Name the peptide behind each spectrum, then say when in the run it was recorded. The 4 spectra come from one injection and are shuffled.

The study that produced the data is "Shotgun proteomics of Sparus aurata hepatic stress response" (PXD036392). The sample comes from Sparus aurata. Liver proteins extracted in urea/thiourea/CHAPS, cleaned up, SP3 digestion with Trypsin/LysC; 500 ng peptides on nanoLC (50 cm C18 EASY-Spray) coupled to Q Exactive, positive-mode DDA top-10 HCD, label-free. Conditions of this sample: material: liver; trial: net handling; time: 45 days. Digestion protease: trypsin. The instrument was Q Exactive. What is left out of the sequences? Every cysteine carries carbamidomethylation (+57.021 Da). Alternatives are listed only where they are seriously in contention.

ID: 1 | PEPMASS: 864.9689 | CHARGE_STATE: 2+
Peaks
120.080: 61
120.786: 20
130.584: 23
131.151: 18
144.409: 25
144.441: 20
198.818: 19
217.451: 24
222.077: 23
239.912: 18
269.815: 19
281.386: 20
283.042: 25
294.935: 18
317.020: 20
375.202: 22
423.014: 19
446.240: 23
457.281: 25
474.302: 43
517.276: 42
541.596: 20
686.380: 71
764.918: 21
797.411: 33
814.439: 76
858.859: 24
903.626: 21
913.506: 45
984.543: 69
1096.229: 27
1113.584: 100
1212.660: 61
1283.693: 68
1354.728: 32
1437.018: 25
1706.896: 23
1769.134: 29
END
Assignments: y4 (474.302); y6 (686.380); y7 (814.439); y8 (913.506); y9 (984.543); y10 (1113.584); y11 (1212.660); y12 (1283.693); y13 (1354.728); b4 (375.202); b5 (446.240); b6 (517.276); y4-NH3 (457.281); y7-NH3 (797.411); imm. F (120.080)
Putative IDs:
1) GVFAAAVEAVQPDTVVR - 99%
Elution time: 110.6 minutes

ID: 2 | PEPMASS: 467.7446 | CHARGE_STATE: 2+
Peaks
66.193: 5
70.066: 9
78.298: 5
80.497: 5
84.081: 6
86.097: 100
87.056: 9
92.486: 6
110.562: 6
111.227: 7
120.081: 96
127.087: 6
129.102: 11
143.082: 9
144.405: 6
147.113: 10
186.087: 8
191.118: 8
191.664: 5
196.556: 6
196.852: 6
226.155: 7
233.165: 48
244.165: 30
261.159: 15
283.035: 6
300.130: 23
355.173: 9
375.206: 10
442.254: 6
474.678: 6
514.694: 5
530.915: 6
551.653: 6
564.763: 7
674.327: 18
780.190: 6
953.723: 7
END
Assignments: y1 (147.113); y2 (244.165); y3 (375.206); y6 (674.327); b2 (261.159); y1-H2O (129.102); y2-H2O (226.155); a2 (233.165); int. AN (186.087); int. ANN (300.130); imm. P (70.066); imm. K-NH3 (84.081); imm. L/I (86.097); imm. N (87.056); imm. F (120.081)
Putative IDs:
1) LFANNMPK - 90%
Elution time: 42.1 minutes

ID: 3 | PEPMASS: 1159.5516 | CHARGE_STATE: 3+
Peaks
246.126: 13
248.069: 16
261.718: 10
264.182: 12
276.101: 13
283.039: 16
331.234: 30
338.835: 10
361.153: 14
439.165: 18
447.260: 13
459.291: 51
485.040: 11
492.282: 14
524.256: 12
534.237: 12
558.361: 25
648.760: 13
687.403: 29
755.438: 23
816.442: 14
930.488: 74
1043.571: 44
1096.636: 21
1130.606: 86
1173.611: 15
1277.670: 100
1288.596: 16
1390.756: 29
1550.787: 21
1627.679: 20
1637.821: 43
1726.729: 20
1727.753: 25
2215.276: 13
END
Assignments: y3 (331.234); y5 (459.291); y6 (558.361); y7 (687.403); y8 (816.442); y9 (930.488); y10 (1043.571); y11 (1130.606); y12 (1277.670); y13 (1390.756); y14 (1550.787); y15 (1637.821); b3 (276.101); b4 (439.165); b14 (1627.679); b5-H2O (534.237); int. SC (248.069); int. ISC (361.153)
Putative IDs:
1) GSMYLEEETDNKTEVISCIFSLNEEVGALAK - 99%
Elution time: 144.0 minutes

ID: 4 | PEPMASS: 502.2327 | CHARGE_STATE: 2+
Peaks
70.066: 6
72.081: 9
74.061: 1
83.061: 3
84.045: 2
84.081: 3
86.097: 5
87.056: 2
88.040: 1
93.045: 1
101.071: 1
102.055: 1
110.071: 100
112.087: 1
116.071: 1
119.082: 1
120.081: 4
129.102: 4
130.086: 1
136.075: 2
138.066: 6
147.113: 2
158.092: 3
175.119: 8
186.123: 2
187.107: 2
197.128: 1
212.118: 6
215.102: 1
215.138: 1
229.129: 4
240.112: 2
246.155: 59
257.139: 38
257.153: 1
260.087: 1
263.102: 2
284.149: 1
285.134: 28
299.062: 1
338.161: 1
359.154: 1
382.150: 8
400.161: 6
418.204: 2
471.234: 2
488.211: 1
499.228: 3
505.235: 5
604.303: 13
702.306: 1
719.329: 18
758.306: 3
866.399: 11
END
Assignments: y1 (175.119); y2 (246.155); y4 (418.204); y5 (505.235); y6 (604.303); y7 (719.329); y8 (866.399); b2 (285.134); b3 (400.161); b4 (499.228); b7 (758.306); y1-NH3 (158.092); y2-NH3 (229.129); y5-NH3 (488.211); y7-NH3 (702.306); b3-H2O (382.150); a2 (257.139); a4 (471.234); int. VS (187.107); int. DV (215.102); int. SGD (260.087); int. FD (263.102); int. DVSG (359.154); imm. V (72.081); imm. D (88.040); imm. H (110.071); imm. R-NH3 (112.087); imm. F (120.081)
Putative IDs:
1) HFDVSGDAR - 99%
Elution time: 21.6 minutes